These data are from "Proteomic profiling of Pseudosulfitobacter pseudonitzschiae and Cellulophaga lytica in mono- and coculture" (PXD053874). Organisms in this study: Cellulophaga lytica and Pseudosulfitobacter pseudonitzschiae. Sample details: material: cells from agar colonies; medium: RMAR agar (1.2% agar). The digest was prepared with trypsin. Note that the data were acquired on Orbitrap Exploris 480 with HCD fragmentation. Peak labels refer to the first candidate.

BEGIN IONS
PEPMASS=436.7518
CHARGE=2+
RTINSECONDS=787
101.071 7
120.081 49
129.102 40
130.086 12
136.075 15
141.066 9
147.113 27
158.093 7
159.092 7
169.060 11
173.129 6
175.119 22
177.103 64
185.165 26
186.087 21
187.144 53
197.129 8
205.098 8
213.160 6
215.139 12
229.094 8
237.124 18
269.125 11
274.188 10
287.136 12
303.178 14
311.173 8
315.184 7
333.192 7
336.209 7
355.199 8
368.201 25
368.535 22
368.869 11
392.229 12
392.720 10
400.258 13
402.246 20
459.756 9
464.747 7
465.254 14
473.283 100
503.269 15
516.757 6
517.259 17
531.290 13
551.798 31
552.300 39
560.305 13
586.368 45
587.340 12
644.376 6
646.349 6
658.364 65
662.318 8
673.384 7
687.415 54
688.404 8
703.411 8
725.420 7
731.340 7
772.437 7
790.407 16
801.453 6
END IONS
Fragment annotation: 175.119 = y1 +R | 274.188 = y2 +V | 402.246 = y3 +Q | 473.283 = y4 +A | 586.368 = y5 +L | 687.415 = y6 +T | 801.453 = y7 +N | 186.087 = b2 +AN | 287.136 = b3 +T | 392.229 = y7-H2O^2 | 392.720 = y7-NH3^2 | 169.060 = b2-NH3 | 269.125 = b3-H2O | 158.093 = a2 | 101.071 = imm Q
Suggested sequence: ANTLAQVR [confident, 99%]
Mods: none | Theoretical neutral mass: 871.4876 Da | Organism: Cellulophaga lytica | Neutral mass: 871.489 Da